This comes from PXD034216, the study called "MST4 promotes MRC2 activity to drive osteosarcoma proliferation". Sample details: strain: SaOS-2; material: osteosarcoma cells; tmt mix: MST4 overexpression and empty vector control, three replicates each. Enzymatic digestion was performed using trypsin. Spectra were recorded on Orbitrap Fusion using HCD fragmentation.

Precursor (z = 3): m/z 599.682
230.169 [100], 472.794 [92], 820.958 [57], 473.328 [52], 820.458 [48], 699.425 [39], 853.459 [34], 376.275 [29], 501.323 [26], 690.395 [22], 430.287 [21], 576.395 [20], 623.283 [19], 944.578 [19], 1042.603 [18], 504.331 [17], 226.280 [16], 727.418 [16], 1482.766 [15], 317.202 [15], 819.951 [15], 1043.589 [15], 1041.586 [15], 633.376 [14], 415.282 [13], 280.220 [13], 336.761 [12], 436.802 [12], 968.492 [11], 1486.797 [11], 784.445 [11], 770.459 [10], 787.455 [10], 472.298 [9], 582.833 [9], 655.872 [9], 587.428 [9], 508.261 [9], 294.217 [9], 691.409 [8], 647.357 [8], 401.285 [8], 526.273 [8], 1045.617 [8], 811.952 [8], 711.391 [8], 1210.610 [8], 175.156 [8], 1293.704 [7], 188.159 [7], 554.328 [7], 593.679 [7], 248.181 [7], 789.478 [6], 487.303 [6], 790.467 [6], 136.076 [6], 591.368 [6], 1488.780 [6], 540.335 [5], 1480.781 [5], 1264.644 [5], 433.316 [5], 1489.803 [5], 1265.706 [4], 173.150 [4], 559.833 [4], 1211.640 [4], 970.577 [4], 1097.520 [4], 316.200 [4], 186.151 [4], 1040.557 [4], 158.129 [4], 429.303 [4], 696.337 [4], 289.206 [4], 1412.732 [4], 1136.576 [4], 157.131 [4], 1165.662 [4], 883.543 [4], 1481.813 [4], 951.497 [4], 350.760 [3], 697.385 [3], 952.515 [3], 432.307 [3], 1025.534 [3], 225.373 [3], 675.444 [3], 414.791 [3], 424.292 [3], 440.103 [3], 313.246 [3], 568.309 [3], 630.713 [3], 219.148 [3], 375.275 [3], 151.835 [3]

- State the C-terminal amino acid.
  K, that is, lysine.

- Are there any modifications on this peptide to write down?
  Yes: a TMT 6/10/11-plex tag on the N-terminus, a TMT 6/10/11-plex tag on K1 and a TMT 6/10/11-plex tag on K9.

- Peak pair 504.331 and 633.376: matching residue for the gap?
  The interval measures 129.045 and matches glutamate (E), residue mass 129.043.

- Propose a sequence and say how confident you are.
  [+229.1629]-K[+229.1629]LEDYGEQK[+229.1629] - 0.99

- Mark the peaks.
  230.169  cleaved tag
472.794  b4^2
853.459  y5
376.275  y1
690.395  y4
944.578  b4
504.331  y2
633.376  y3
415.282  b3^2
968.492  y6
582.833  b6^2
587.428  b1
294.217  b1^2
647.357  b7^2
711.391  b8^2
1210.610  y8
1293.704  b7
554.328  b5^2
593.679  parent-H2O^3
487.303  y2-NH3
136.076  immonium Y
1265.706  a7
1097.520  y7
350.760  b2^2

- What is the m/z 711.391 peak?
  The peak at m/z 711.391 comes from b8^2, that is, the first 8 residues (KLEDYGEQ), charge 2+.